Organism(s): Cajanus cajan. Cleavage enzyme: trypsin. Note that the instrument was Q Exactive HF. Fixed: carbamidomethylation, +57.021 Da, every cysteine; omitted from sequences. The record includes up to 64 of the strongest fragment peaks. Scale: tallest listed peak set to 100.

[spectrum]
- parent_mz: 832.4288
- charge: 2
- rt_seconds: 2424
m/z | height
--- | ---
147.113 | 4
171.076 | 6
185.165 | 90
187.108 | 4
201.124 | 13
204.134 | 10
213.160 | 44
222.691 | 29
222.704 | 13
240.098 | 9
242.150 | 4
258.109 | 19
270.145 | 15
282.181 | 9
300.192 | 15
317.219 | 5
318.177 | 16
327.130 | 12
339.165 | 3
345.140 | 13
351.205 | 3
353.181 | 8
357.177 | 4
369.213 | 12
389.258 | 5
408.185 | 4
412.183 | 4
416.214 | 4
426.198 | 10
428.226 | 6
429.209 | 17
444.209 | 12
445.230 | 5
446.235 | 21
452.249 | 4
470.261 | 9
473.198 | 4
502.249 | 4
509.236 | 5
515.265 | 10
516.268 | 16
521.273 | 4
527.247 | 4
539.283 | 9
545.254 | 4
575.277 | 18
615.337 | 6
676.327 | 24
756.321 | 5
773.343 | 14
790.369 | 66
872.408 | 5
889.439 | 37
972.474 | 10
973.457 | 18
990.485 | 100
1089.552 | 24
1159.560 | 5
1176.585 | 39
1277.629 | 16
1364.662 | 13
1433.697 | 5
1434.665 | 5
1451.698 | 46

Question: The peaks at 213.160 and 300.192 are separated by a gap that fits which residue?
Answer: It works out to 87.032, which fits serine (S) (residue mass 87.032).

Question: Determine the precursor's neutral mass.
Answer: Take the m/z, subtract 1.00728, multiply what remains by 2, and you get 1662.843 Da.

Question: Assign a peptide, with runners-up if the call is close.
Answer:
* VISSTSVTVNTEQNGK (prob. 0.99)

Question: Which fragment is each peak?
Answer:
y1	147.11
a2	185.17
y2-NH3	187.11
int. IS	201.12
y2	204.13
b2	213.16
int. EQ-H2O	240.10
int. EQ	258.11
b3-H2O	282.18
b3	300.19
y3	318.18
int. NTE-H2O	327.13
int. NTE	345.14
b4-H2O	369.21
int. TVNT	416.21
y4-H2O	428.23
y4-NH3	429.21
int. VNTE	444.21
y4	446.24
b5-H2O	470.26
int. NTEQ	473.20
y5	575.28
y6	676.33
y7-NH3	773.34
y7	790.37
y8-NH3	872.41
y8	889.44
y9-H2O	972.47
y9-NH3	973.46
y9	990.49
y10	1089.55
y11-NH3	1159.56
y11	1176.59
y12	1277.63
y13	1364.66
y14-H2O	1433.70
y14-NH3	1434.67
y14	1451.70

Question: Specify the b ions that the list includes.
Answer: b2 and b3.

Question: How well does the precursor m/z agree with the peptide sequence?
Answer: The theoretical value, m/z 832.4285, yields a relative error of +0.4 ppm.